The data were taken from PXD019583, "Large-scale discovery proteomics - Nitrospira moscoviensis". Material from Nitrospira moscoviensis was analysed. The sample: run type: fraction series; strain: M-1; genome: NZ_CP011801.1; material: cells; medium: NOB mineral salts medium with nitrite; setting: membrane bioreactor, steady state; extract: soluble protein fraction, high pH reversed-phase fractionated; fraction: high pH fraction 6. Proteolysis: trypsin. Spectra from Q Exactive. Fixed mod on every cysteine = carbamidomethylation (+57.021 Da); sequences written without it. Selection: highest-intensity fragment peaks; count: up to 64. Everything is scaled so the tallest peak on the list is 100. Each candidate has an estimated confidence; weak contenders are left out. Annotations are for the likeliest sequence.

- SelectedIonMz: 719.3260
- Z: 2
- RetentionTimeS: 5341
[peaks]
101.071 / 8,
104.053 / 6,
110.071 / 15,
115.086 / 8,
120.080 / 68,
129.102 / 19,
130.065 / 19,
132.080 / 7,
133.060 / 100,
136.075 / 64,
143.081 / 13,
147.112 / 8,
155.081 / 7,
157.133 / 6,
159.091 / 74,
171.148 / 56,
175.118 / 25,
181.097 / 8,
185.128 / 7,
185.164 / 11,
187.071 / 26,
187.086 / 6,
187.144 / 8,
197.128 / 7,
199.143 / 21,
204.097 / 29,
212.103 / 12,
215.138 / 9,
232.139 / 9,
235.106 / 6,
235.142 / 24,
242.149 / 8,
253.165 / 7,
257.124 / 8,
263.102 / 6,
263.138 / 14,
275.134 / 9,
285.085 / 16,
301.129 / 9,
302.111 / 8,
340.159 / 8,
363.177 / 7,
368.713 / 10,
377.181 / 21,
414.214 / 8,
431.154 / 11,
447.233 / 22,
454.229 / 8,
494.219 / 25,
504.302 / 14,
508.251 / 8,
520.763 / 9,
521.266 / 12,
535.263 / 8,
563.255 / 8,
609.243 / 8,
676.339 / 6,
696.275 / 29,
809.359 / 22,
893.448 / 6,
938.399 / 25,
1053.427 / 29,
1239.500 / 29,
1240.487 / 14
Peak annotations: 175.118 is y(1), 232.139 is y(2), 363.177 is y(3), 494.219 is y(4), 609.243 is y(5), 696.275 is y(6), 809.359 is y(7), 938.399 is y(8), 1053.427 is y(9), 1239.500 is y(10), 199.143 is b(2), 171.148 is a(2), 431.154 is int(WDE), 104.053 is immonium M, 159.091 is immonium W
Matches:
* VVWDELSDMMGR [firm]
Molecular formula: C61H96N16O20S2; Calculated monoisotopic mass: 1436.6428 Da; Precursor mass error: -3.7 ppm; Explained intensity: 34%; Backbone bonds with an ion: 10 of 11; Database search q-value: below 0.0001; Protein match: Signal recognition particle protein (ffh, A0A0K2GG99); Position in protein: 77-88; Species: Nitrospira moscoviensis; Measured neutral mass: 1436.637 Da